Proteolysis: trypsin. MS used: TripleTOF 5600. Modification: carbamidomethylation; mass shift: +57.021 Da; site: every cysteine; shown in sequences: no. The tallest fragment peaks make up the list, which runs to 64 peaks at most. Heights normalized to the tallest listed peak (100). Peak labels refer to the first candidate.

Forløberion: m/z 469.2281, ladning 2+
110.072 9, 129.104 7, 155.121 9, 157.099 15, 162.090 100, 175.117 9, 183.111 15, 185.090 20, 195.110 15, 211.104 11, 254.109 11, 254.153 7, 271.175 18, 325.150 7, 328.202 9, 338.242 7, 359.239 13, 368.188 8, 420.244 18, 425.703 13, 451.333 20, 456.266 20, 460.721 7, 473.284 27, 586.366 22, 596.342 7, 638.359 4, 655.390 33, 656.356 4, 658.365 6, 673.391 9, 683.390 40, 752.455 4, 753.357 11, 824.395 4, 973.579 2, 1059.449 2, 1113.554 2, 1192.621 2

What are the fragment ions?
175.12 -> y1, 359.24 -> y3, 473.28 -> y4, 586.37 -> y5, 753.36 -> y6, 425.70 -> y7++, 185.09 -> b2, 271.18 -> y2-NH3, 456.27 -> y4-NH3, 655.39 -> y6-H3PO4, 328.20 -> y6-H3PO4++, 368.19 -> y6-H2O++, 752.46 -> y7-H3PO4, 254.11 -> b3-H3PO4, 157.10 -> a2, 420.24 -> prec-H3PO4++, 460.72 -> prec-NH3++

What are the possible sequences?
SPS[Phospho]LNALR - 98%

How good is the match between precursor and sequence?
Calc. m/z 469.2288, error -1.4 ppm.